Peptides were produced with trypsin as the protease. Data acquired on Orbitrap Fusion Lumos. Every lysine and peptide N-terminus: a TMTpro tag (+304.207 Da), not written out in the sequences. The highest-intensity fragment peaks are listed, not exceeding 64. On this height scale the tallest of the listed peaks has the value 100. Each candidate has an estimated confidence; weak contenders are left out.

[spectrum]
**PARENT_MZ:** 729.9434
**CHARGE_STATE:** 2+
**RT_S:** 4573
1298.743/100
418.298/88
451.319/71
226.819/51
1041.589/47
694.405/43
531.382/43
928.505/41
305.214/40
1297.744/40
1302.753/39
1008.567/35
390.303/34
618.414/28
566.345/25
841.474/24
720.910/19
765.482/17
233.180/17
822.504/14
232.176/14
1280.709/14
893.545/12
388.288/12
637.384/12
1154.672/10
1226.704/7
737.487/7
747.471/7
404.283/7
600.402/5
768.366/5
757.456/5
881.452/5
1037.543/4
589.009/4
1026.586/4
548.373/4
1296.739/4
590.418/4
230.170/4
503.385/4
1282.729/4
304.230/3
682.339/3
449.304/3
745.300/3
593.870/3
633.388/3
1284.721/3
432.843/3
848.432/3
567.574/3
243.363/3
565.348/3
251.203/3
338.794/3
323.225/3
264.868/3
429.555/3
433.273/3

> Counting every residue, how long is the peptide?
It contains 8 residues.

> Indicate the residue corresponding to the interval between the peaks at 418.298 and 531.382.
With a residue mass of 113.084, leucine or isoleucine (L/I) matches the gap of 113.084.

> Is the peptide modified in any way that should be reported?
No.

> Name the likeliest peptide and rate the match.
ILSFGADK
How sure: 0.99

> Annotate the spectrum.
418.298: b1, 451.319: y1, 1041.589: y7, 694.405: y4, 531.382: b2, 928.505: y6, 305.214: cleaved tag, 1008.567: b7, 390.303: a1, 618.414: b3, 566.345: y2, 841.474: y5, 765.482: b4, 822.504: b5, 893.545: b6, 637.384: y3, 737.487: a4, 747.471: b4-H2O, 600.402: b3-H2O, 590.418: a3, 503.385: a2

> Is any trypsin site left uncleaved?
Zero.

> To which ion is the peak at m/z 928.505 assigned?
It is y6 at m/z 928.505: the last 6 residues (SFGADK), charge 1+.

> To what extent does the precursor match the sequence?
The mass error is -1.1 ppm, as the calculated m/z is 729.9442.

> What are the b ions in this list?
b1, b2, b3, b4, b5, b6 and b7.